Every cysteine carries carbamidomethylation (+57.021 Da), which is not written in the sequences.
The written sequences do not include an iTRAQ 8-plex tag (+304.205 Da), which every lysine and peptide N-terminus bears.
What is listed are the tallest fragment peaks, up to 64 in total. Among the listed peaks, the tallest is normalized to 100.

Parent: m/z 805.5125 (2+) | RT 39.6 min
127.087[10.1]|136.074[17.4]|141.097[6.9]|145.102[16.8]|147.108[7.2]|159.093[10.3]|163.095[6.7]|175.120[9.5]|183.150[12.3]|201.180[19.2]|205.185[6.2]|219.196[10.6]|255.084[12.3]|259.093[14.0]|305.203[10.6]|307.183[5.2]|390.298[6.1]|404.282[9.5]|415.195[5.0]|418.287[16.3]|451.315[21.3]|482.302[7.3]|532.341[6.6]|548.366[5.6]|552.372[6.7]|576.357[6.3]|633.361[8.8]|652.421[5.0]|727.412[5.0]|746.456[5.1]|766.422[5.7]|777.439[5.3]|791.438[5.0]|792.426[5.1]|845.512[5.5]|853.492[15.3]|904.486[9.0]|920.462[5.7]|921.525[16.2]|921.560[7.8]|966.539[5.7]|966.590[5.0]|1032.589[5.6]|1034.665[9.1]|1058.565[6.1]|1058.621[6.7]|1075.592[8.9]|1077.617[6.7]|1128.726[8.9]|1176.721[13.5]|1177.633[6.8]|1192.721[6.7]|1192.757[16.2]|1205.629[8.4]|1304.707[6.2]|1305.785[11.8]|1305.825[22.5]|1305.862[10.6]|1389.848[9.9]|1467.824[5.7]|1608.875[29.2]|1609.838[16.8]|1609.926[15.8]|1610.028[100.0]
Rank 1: LGTGIVIAVPIPR
Match probability: 0.90
Close rivals: -
PTMs: only the fixed ones; Elemental formula: C68[13C]7H132N19[15N]O18; Theoretical neutral mass: 1609.0234 Da; Precursor error: -8.0 ppm; Bond coverage: 5 of 12; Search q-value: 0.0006; Neutral mass: 1609.010 Da
Marked peaks:
mz,ion
175.120,y1
390.298,a1
482.302,y4
548.366,a3
576.357,b3
652.421,y6
1034.665,y10
1128.726,b9
1192.757,y12
1610.028,parent

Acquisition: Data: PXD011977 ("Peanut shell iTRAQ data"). The sample was taken from Arachis hypogaea. The sample: run type: fraction series; material: shell; extract: high-pH reversed-phase peptide fraction; itraq channels: mixed treatment conditions. Digest: trypsin. Mass spectrometer: TripleTOF 5600.